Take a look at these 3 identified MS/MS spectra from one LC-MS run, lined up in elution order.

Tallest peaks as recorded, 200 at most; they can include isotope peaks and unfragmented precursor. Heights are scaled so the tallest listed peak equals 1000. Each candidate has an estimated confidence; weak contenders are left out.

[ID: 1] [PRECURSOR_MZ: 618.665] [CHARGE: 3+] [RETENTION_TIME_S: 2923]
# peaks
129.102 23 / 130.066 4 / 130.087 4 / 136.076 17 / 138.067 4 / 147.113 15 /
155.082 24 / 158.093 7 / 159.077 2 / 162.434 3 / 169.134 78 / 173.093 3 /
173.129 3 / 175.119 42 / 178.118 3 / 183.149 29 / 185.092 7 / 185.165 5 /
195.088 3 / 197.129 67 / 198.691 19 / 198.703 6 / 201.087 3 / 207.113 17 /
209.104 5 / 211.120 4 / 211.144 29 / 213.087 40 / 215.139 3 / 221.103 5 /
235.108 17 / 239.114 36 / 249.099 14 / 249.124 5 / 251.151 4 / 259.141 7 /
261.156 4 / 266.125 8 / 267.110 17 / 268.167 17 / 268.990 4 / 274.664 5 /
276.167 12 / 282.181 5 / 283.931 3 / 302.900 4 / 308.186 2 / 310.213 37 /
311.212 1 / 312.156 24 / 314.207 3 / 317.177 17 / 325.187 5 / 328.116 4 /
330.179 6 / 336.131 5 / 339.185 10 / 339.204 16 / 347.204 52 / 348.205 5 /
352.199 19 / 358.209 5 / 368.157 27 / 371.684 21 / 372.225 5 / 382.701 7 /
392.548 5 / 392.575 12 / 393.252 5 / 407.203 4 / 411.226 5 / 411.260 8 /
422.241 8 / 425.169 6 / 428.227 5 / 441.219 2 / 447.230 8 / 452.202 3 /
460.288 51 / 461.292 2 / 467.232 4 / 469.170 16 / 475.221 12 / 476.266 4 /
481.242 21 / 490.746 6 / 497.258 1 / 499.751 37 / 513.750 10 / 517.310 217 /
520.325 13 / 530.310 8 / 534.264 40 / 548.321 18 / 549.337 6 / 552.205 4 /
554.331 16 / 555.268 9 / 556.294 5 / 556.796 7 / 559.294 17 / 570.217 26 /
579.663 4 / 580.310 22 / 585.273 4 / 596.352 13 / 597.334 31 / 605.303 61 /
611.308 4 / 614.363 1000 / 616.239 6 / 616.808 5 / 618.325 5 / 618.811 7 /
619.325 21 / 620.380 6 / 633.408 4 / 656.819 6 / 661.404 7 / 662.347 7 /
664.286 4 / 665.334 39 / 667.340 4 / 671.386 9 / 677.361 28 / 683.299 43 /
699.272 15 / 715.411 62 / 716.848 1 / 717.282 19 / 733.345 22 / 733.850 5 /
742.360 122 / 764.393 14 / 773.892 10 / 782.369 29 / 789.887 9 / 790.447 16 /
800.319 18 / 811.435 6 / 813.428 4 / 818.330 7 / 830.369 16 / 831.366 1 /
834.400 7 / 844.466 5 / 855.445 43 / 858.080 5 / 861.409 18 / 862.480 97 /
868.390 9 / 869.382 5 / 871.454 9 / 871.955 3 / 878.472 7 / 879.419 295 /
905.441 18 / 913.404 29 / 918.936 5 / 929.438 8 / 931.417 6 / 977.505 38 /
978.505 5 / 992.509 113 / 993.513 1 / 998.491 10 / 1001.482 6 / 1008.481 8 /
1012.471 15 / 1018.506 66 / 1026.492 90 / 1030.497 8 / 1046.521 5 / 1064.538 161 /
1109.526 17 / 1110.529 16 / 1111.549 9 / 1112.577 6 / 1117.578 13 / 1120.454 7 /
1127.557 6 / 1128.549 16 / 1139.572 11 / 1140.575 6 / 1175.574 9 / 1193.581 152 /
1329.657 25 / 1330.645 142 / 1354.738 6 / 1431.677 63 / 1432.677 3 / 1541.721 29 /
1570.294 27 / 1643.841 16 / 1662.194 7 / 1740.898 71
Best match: IPVITHESDFTPGLATR
Reliability: 0.99
Peak labels:
614.363 → y6
517.310 → y5
1064.538 → y10
1193.581 → y11
1330.645 → y12
992.509 → b9
862.480 → y8
169.134 → internal PV-CO
1740.898 → y16
197.129 → internal PV
1431.677 → y13
715.411 → y7
347.204 → y3
460.288 → y4
175.119 → y1
977.505 → y9
310.213 → b3
239.114 → internal TH
597.334 → y6-NH3
183.149 → a2
211.144 → b2
677.361 → internal PVITHE
368.157 → internal THE
155.082 → internal PG
481.242 → internal ITHE
352.199 → internal ITH
548.321 → internal PVITH
268.167 → internal PGL
267.110 → internal HE
339.204 → internal PGLA
469.170 → internal HESD
790.447 → b7
1643.841 → y15
249.099 → internal HE-H2O
596.352 → y6-H2O
276.167 → y2
1139.572 → b10
1175.574 → y11-H2O
411.260 → internal PVIT
661.404 → b6
158.093 → y1-NH3
259.141 → y2-NH3
656.819 → y12-H2O^2+
330.179 → y3-NH3
1140.575 → b10 isotope
1046.521 → y10-H2O
249.124 → internal FT
358.209 → y7^2+
844.466 → y8-H2O
348.205 → y3 isotope
978.505 → y9 isotope
221.103 → internal TH-H2O
633.408 → a6
211.120 → internal TH-CO
1432.677 → y13 isotope
173.093 → internal AT
215.139 → internal IT
314.207 → internal VIT
461.292 → y4 isotope
993.513 → b9 isotope
Looks chimeric with: ASNPIHQWPDPDVYIHASSGQR (4+, m/z 619.55): b2 159.077, y4 447.230, y5 534.264, y6 605.303, y7 742.360, y8 855.445, y9 1018.506, y10 1117.578, y12 1329.657

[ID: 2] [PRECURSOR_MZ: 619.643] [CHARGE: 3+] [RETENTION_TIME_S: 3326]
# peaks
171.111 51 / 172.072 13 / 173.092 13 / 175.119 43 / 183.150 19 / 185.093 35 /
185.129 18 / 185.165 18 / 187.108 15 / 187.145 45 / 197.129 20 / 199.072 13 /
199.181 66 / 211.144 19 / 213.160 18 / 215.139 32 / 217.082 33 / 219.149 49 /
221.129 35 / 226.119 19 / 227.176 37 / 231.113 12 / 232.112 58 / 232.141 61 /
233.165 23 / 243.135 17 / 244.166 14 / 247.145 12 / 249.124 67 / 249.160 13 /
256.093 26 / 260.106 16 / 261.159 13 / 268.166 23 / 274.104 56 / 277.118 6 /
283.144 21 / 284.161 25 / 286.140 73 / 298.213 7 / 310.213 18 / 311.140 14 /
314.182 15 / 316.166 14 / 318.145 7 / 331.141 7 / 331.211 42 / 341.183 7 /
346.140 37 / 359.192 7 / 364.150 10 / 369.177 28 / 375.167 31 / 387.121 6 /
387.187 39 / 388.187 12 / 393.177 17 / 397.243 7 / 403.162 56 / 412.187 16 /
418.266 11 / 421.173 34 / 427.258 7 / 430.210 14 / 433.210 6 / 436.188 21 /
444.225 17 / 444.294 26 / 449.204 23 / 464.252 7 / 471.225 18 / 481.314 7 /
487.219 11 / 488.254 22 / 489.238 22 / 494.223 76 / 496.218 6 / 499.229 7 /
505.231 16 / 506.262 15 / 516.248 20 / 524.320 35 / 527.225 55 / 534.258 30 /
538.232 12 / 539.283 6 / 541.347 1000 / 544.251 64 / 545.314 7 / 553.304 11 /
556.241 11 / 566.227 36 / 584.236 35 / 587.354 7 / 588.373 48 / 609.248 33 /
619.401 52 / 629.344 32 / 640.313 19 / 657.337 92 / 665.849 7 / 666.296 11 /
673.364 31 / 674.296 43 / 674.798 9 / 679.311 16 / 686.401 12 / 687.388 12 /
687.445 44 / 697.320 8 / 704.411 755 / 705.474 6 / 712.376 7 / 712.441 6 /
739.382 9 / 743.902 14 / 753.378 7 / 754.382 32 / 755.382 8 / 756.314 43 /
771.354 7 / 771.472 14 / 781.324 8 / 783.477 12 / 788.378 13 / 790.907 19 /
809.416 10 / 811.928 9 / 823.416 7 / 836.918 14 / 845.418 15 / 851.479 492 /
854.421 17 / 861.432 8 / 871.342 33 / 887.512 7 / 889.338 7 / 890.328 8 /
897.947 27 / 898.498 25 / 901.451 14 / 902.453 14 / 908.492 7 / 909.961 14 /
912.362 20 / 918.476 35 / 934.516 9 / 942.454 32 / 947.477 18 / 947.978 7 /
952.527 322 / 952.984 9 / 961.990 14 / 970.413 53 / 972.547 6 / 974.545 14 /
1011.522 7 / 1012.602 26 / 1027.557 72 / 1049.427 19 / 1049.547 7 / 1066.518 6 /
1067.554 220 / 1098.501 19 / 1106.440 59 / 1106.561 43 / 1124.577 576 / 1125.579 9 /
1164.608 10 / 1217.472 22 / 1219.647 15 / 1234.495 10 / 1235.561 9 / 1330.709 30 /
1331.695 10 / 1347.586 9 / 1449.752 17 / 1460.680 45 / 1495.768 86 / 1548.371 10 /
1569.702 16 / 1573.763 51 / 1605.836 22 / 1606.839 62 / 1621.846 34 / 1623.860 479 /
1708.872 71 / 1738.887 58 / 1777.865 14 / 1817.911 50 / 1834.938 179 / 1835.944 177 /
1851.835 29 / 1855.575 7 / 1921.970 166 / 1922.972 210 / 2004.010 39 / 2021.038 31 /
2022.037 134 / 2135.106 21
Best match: SPVLIIQGHMDMVC[Carbamidomethyl]EK
Reliability: 0.90
Peak labels:
1106.440 → y9
1573.763 → y13
1460.680 → y12
674.296 → y11^2+
185.093 → b2
609.248 → y10-NH3^2+
284.161 → b3
1217.472 → y10-NH3
436.188 → y3
912.362 → y7
1049.427 → y8
836.918 → y14^2+
666.296 → y5
1234.495 → y10
1347.586 → y11
674.798 → y11^2+ isotope
781.324 → y6
397.243 → b4
Looks chimeric with: IGDTFYPIVGR (2+, m/z 619.33): y1 175.119, y2 232.141, b3 286.140, y3 331.211, b4 387.187, y4 444.294, b5 534.258, y5 541.347, b6 697.320, y6 704.411, y7 851.479, y8 952.527, y9 1067.554, y10 1124.577

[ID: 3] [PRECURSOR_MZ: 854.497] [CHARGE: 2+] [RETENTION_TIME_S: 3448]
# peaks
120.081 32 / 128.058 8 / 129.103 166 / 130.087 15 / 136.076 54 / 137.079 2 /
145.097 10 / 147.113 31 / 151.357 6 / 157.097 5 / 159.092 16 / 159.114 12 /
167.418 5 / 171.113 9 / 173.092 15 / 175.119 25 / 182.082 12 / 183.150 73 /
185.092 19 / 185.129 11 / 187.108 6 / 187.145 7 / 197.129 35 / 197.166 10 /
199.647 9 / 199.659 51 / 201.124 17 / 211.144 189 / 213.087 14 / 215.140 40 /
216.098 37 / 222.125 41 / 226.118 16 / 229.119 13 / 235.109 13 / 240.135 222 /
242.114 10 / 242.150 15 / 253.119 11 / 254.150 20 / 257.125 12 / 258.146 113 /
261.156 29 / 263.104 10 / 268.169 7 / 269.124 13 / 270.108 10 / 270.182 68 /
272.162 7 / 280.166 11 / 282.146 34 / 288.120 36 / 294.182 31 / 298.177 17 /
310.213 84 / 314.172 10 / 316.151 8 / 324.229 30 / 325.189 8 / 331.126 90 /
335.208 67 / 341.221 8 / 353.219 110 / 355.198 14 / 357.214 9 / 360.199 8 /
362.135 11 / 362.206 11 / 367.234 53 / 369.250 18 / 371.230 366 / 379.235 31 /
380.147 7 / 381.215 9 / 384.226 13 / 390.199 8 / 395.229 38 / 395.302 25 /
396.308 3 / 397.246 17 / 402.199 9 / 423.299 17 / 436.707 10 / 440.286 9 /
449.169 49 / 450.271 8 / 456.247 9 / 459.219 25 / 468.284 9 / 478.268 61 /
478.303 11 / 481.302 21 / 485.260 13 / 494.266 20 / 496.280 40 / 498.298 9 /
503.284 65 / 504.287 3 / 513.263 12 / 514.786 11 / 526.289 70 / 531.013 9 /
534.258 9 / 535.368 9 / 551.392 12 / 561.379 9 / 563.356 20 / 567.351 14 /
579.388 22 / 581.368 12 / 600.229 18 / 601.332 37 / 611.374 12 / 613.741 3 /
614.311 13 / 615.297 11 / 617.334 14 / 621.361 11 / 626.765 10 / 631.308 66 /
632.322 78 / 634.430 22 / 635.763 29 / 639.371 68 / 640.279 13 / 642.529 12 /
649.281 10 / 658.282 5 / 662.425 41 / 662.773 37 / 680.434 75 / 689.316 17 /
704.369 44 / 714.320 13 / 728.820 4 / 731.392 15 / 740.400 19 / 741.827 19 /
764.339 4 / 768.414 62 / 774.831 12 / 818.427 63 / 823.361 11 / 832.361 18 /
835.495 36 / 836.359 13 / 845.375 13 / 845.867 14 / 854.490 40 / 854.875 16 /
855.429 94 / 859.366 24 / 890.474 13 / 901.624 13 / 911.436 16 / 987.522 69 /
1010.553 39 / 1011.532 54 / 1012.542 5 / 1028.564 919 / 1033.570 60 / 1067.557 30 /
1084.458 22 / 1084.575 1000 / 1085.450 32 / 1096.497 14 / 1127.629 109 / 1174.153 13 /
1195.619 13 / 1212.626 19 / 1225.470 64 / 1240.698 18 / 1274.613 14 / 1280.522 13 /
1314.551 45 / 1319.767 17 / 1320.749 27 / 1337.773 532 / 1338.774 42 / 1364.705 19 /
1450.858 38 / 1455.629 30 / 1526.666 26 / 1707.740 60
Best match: EKLPLVPLSVELENK
Reliability: 0.99
Peak labels:
1028.564 → y9
1337.773 → y12
371.230 → b3
240.135 → b2-H2O
211.144 → internal LP
129.103 → y1-H2O
258.146 → b2
353.219 → b3-H2O
1127.629 → y10
310.213 → internal PLV
632.322 → y5
680.434 → b6
183.150 → internal LP-CO
526.289 → internal PLSVE
639.371 → internal PLSVEL
503.284 → y4
818.427 → y7
1011.532 → y9-NH3
1338.774 → y12 isotope
662.425 → b6-H2O
1010.553 → y9-H2O
1450.858 → y13
197.129 → internal VP
147.113 → y1
324.229 → internal LPL
261.156 → y2
1320.749 → y12-NH3
563.356 → b5-H2O
423.299 → internal LPLV
201.124 → internal LS
1319.767 → y12-H2O
298.177 → internal PLS
397.246 → internal VPLS
731.392 → y6
130.087 → y1-NH3
614.311 → y5-H2O
229.119 → internal VE
159.114 → internal SV-CO
581.368 → b5
615.297 → y5-NH3
280.166 → internal PLS-H2O
514.786 → y9^2+
468.284 → b4
440.286 → a4
390.199 → y3
450.271 → b4-H2O
316.151 → internal SVE
187.108 → internal SV
1012.542 → y9-NH3 isotope
504.287 → y4 isotope

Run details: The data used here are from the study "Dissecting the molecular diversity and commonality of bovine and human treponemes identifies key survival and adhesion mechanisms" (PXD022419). Recorded for this sample: organism: Treponema phagedenis; material: cell pellet. Protease: trypsin. Data were collected on Q Exactive.